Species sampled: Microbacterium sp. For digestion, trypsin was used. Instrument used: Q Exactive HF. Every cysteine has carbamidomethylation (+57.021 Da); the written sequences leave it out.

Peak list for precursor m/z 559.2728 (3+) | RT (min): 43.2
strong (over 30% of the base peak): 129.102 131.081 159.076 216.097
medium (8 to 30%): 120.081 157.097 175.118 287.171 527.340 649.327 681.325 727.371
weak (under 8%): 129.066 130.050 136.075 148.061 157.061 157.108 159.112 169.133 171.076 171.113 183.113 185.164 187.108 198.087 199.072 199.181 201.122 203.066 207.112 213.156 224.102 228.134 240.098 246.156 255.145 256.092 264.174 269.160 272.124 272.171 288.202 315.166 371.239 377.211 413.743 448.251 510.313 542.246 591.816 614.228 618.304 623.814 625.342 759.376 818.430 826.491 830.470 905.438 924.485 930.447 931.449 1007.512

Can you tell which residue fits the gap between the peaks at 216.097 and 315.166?
Delta = 99.069; match: valine (V) (residue mass 99.068).

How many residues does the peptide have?
16 residues.

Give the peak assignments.
175.118  y1 +R
272.171  y2 +P
371.239  y3 +V
527.340  y4 +R
264.174  y4 2+
826.491  y7 +ALD
413.743  y7 2+
623.814  y11 2+
681.325  y12 2+ +D
759.376  y14 2+ +GV
159.076  b2 +SA
216.097  b3 +G
315.166  b4 +V
157.108  y1-H2O
255.145  y2-NH3
510.313  y4-NH3
625.342  y5-NH3
924.485  y8-NH3
591.816  y11-CH4SO 2+
649.327  y12-CH4SO 2+
727.371  y14-CH4SO 2+
198.087  b3-H2O
131.081  a2
287.171  a4
129.066  internal AG
129.102  internal GV-CO
157.097  internal GV
203.066  internal DS
228.134  internal AGV
272.124  internal GVD

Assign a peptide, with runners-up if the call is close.
SAGVDSAM(ox)DALDRVPR, firm

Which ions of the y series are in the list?
y1, y2, y3, y4, y7, y11, y12 and y14.

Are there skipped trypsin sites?
The peptide has 1, after R13.

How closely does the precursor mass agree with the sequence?
The calculated m/z equals 559.2738; accordingly, the error equals -1.8 ppm.

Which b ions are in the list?
b2, b3 and b4.